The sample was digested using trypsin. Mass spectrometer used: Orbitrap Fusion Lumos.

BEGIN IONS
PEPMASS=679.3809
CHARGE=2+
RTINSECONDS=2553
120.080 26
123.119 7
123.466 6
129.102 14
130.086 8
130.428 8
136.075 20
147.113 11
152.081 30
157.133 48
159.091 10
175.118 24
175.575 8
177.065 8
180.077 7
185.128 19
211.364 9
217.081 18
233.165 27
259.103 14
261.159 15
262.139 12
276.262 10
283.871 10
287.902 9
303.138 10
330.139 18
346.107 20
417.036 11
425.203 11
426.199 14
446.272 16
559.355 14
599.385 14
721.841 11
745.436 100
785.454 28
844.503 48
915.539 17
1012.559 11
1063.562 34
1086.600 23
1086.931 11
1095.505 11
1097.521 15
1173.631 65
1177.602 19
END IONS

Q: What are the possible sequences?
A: ALSGNAVWITGLR
Match probability: 0.99

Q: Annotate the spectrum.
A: 745.436 (y6), 1173.631 (y11), 157.133 (a2), 844.503 (y7), 175.118 (y1), 1086.600 (y10), 185.128 (b2), 330.139 (int(SGNA)), 915.539 (y8), 446.272 (y4), 559.355 (y5), 426.199 (b5-NH3), 259.103 (int(SGN)), 1012.559 (y9-NH3), 159.091 (Imm-W)